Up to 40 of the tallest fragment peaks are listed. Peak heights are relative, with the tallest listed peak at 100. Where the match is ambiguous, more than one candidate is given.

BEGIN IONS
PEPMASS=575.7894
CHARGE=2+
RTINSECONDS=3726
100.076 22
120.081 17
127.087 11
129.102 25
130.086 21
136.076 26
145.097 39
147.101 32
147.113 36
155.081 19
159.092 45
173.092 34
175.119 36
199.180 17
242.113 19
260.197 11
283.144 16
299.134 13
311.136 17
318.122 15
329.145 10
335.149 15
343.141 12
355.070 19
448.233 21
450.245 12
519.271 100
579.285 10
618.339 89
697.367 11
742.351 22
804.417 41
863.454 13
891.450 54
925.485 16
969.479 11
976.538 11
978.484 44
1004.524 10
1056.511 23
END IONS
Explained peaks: 175.119 is y1+, 335.149 is y2+, 448.233 is y3+, 519.271 is y4+, 618.339 is y5+, 804.417 is y6+, 891.450 is y7+, 978.484 is y8+, 173.092 is b2+, 318.122 is y2-NH3+, 155.081 is b2-H2O+, 242.113 is b3-H2O+, 329.145 is b4-H2O+, 145.097 is a2+, 159.092 is W immonium
Shortlist:
  ATSSWVALC(+57.02)R (0.99)
Formula: C49H79N15O15S
Intensity explained: 57%
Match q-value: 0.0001
Source protein: Dynein axonemal heavy chain 7 (CHLRE_05g244250v5, A0A2K3DSC5)
Species: Chlamydomonas reinhardtii
Measured neutral mass: 1149.564 Da
Order not shown by the fragments: A1-T2

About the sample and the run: The biological source of the sample is Chlamydomonas reinhardtii. Sample conditions: strain: 21gr (CC-1690, mt+); genotype: wild type; material: cilia. The digestion used trypsin. Data were collected with HCD fragmentation on Q Exactive HF.